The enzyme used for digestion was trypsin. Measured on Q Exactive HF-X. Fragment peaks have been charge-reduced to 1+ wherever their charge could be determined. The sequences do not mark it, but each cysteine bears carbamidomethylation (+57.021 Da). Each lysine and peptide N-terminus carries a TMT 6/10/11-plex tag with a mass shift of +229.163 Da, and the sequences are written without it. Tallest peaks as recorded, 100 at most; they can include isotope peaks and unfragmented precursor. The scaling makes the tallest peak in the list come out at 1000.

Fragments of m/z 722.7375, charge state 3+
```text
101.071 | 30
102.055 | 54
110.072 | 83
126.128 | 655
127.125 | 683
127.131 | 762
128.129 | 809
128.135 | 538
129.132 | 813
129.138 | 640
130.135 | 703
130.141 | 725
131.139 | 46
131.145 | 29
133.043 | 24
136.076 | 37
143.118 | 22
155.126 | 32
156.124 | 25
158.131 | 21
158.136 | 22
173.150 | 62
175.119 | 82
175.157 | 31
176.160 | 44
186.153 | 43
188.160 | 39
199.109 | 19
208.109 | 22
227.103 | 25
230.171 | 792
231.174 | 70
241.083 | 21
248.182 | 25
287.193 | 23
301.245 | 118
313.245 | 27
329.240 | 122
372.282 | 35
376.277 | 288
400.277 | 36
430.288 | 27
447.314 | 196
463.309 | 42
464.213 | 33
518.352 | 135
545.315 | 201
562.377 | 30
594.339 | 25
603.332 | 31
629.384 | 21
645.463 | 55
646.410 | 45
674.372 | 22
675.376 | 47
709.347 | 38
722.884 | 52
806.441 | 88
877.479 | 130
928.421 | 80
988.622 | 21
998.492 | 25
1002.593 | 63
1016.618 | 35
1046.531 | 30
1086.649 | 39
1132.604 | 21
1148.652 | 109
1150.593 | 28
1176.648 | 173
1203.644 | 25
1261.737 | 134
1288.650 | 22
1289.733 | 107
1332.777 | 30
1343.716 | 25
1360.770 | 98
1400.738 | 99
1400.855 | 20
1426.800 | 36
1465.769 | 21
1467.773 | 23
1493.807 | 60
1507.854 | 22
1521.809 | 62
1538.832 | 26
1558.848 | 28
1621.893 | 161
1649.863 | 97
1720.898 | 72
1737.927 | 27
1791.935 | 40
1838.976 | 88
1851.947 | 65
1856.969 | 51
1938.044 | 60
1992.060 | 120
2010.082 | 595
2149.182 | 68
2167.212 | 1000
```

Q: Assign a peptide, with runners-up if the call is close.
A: VTDNKCIACQAAK
Posterior probability: 99%

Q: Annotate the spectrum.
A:
mz,ion
101.071,Q immonium
126.128,tag reporter
127.125,tag reporter
127.131,tag reporter
128.129,tag reporter
128.135,tag reporter
129.132,tag reporter
129.138,tag reporter
130.135,tag reporter
130.141,tag reporter
131.139,tag reporter
131.145,tag reporter
133.043,C(cam) immonium
230.171,intact tag
231.174,intact tag 13C
301.245,a1
329.240,b1
376.277,y1
430.288,b2
447.314,y2
518.352,y3
545.315,b3
629.384,y4-NH3
646.410,y4
806.441,y5
877.479,y6
988.622,a5
1016.618,b5
1148.652,a6
1150.593,y8
1176.648,b6
1261.737,a7
1289.733,b7
1332.777,a8
1360.770,b8
1507.854,y9
1621.893,y10